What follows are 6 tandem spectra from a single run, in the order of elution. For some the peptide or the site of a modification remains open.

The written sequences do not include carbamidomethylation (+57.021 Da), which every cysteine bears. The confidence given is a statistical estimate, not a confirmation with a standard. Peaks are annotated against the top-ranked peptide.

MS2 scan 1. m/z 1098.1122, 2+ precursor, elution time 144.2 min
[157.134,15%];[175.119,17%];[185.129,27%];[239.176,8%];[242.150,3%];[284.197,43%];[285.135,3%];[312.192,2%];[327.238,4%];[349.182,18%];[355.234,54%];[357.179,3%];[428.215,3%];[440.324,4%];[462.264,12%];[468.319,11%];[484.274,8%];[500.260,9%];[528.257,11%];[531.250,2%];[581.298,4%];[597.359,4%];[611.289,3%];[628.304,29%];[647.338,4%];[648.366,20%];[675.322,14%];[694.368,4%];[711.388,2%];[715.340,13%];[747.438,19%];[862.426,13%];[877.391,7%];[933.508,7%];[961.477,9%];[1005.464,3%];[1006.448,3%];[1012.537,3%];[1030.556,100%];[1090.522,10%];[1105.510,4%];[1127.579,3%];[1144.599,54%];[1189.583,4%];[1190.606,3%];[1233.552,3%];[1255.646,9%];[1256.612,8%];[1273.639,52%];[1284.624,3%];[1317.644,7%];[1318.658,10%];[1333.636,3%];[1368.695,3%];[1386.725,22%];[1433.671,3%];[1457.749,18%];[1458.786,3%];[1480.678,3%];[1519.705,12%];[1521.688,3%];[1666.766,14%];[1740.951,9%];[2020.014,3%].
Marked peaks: [(157.13, "internal-AI-28"), (175.12, "y1"), (185.13, "internal-AI"), (284.20, "internal-AIV"), (349.18, "y3"), (355.23, "internal-AIVA"), (357.18, "internal-IEN"), (428.22, "internal-AIEN"), (462.26, "y4"), (648.37, "y6"), (747.44, "y7"), (933.51, "y9"), (1012.54, "y10-18"), (1030.56, "y10"), (1127.58, "y11-17"), (1144.60, "y11"), (1255.65, "y12-18"), (1256.61, "y12-17"), (1273.64, "y12"), (1368.70, "y13-18"), (1386.73, "y13"), (1457.75, "y14"), (1740.95, "y17")]
Match: [Carbamyl]-LAARAIVAIENPADVSVISSR
Confidence: 0.99
Could also be: none close
Monoisotopic mass: 2194.2070 Da | Matched intensity: 66% | Order taken from the database: L1-R4, A5-V7, A13-D14, S16-V17

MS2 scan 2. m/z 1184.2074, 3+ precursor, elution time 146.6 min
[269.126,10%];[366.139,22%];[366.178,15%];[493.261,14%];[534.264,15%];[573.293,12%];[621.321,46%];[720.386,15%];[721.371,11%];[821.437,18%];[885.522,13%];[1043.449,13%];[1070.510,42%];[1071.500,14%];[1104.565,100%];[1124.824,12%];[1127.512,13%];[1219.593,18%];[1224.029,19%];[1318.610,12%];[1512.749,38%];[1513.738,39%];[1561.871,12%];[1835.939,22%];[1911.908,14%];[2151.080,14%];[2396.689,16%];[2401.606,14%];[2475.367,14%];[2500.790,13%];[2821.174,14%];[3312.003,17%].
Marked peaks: [(269.13, "internal-PGN"), (366.18, "b4"), (493.26, "y5"), (534.26, "b6"), (621.32, "y6"), (720.39, "y7"), (821.44, "y8"), (1070.51, "b11"), (1104.57, "y10"), (1127.51, "b12"), (1219.59, "y11")]
Match: PPGNPAPTSNHGPDATEAEEDFVDPWTVQTSSAK picked at isotope +1
Confidence: 0.80
Could also be: PPGNPAPTSN[Deamidated]HGPDATEAEEDFVDPWTVQTSSAK (prob. 0.10)
A deamidated peptide is hard to tell from a heavier isotope of the unmodified one.

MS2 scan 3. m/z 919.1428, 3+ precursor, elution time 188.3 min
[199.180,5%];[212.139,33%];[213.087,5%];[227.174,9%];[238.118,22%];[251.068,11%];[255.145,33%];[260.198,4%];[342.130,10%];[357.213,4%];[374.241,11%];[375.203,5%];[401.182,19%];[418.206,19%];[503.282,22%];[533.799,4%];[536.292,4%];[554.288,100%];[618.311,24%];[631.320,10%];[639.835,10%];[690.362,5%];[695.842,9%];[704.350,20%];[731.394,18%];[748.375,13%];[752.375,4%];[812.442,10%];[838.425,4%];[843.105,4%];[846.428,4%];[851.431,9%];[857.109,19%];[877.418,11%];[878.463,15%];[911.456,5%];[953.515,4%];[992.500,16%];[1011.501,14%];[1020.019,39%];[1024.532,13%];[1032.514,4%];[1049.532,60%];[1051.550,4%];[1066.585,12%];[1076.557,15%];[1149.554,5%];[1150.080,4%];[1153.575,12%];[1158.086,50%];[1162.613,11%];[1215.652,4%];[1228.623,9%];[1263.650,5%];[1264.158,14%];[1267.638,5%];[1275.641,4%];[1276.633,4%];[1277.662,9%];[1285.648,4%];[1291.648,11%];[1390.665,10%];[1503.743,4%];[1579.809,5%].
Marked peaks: [(260.20, "y2"), (342.13, "internal-PDE"), (357.21, "y3-17"), (374.24, "y3"), (375.20, "internal-NFI"), (418.21, "internal-PR[Deamidated]Y"), (503.28, "y4"), (536.29, "internal-PRPAN"), (618.31, "y5"), (731.39, "y6"), (752.38, "y13(2+)"), (857.11, "y22(3+)"), (878.46, "y7"), (953.52, "b8-17"), (992.50, "y8"), (1011.50, "y18-17(2+)"), (1020.02, "y18(2+)"), (1032.51, "y9-17"), (1049.53, "y9"), (1076.56, "y19(2+)"), (1158.09, "y20(2+)"), (1162.61, "y10"), (1276.63, "y22-17(2+)"), (1291.65, "y11"), (1503.74, "y13")]
Match: SVPR[Deamidated]YLPRPANPDEIGNFIDENLK
Confidence: 0.99
Could also be: none close
Monoisotopic mass: 2754.3977 Da | Matched intensity: 45% | Order taken from the database: S1-V2, P3-R4, P7-N11, P12-D13, L23-K24

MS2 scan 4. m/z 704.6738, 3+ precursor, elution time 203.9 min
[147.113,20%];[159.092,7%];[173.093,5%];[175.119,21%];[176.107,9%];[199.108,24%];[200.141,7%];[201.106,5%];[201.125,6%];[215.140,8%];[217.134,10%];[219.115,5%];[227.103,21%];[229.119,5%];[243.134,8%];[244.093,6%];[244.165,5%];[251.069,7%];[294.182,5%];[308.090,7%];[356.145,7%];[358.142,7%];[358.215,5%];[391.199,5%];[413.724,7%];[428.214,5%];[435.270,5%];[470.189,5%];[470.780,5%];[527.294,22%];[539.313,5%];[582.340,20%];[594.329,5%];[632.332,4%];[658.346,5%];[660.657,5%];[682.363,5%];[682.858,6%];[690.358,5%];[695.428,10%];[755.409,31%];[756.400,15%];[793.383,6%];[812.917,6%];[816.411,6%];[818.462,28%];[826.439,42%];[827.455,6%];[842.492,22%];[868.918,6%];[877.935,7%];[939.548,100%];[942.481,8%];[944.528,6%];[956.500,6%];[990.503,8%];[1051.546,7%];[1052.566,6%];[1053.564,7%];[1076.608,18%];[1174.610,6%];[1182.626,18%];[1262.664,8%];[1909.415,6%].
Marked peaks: [(175.12, "y1"), (201.11, "a2"), (356.15, "internal-PEE"), (358.14, "b3"), (358.22, "internal-PFL"), (435.27, "y3"), (470.19, "internal-PEEN"), (582.34, "y4"), (660.66, "y16(3+)"), (682.36, "y11(2+)"), (695.43, "y5"), (812.92, "y13(2+)"), (842.49, "y6"), (868.92, "y14-17(2+)"), (939.55, "y7"), (1076.61, "y8"), (1174.61, "y9-17"), (1262.66, "y10")]
Match: MPEENFTADHPFLFFIR picked at isotope +1
Confidence: 0.85
Could also be: anything else (prob. 0.15)
Monoisotopic mass: 2109.9982 Da | Matched intensity: 37% | Order taken from the database: P2-E3, N5-F6, A8-D9, F15-I16

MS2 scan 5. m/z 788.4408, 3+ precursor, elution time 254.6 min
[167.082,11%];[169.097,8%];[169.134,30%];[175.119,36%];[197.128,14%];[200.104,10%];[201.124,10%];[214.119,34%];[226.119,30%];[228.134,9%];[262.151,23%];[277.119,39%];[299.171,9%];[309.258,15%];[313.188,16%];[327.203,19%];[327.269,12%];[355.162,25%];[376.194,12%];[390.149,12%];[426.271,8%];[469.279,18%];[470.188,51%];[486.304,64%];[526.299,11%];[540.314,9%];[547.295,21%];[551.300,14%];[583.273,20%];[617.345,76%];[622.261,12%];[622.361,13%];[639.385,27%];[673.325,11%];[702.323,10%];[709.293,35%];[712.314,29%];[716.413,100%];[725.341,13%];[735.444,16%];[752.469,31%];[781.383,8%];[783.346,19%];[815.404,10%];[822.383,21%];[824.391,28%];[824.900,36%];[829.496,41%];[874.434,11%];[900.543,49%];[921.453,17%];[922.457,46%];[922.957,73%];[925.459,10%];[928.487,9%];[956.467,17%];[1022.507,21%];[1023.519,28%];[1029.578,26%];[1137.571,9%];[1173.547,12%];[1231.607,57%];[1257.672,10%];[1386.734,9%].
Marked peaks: [(175.12, "y1"), (214.12, "b2"), (299.17, "internal-NIA"), (313.19, "internal-IAQ"), (327.20, "b3"), (355.16, "internal-PQE"), (426.27, "internal-IAQL"), (469.28, "y4-17"), (470.19, "internal-PQED"), (486.30, "y4"), (526.30, "b5"), (583.27, "internal-PQEDL"), (617.35, "y5"), (622.36, "b6-17"), (639.39, "b6"), (712.31, "internal-PQEDLE"), (716.41, "y6"), (735.44, "b7-17"), (752.47, "b7"), (829.50, "y7"), (900.54, "y8"), (1029.58, "y9"), (1386.73, "y12")]
Match: VNIAQLLPQEDLEALVMPTLR
Confidence: 0.99
Could also be: none close
Monoisotopic mass: 2362.2930 Da | Matched intensity: 48% | Order taken from the database: V1-N2, A4-Q5, P8-Q9, E10-L12, P18-L20

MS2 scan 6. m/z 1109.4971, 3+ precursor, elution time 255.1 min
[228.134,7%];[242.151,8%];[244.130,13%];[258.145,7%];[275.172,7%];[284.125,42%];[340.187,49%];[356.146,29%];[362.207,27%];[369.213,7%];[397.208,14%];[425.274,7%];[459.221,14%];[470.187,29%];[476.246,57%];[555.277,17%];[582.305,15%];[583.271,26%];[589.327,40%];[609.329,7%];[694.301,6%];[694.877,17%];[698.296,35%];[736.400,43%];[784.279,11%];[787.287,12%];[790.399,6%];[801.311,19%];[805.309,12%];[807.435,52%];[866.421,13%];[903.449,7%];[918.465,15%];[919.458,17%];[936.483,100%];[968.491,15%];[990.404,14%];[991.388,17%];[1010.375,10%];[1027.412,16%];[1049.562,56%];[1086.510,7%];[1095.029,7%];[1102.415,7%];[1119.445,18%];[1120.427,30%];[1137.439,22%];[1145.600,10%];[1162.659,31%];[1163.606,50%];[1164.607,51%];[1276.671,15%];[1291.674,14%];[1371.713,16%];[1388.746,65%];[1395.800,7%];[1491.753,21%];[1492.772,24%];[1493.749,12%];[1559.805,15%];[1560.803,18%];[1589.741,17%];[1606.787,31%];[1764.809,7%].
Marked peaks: [(228.13, "internal-LN"), (258.15, "y2-17"), (275.17, "y2"), (340.19, "internal-PEL"), (356.15, "internal-EPE"), (362.21, "y3"), (459.22, "y4-17"), (476.25, "y4"), (589.33, "y5"), (694.88, "y12(2+)"), (736.40, "y6"), (790.40, "y7-17"), (807.44, "y7"), (918.47, "y8-18"), (919.46, "y8-17"), (936.48, "y8"), (1049.56, "y9"), (1162.66, "y10"), (1291.67, "y11"), (1371.71, "y12-17"), (1388.75, "y12")]
Match: FTDADNTWEPEEN[Deamidated]LDCPELIEAFLNSQK
Confidence: 0.50
Could also be: FTDADN[Deamidated]TWEPEENLDCPELIEAFLNSQK (prob. 0.40); anything else (prob. 0.10)
The peaks do not settle the modification site.

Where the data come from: This one is from Homo sapiens. Sample details: material: colon mucosa biopsy; clinical group: rheumatoid arthritis, gastrointestinal healthy; method: label-free LC-MS/MS, Q Exactive Plus, positive DDA. Fragmentation method: HCD.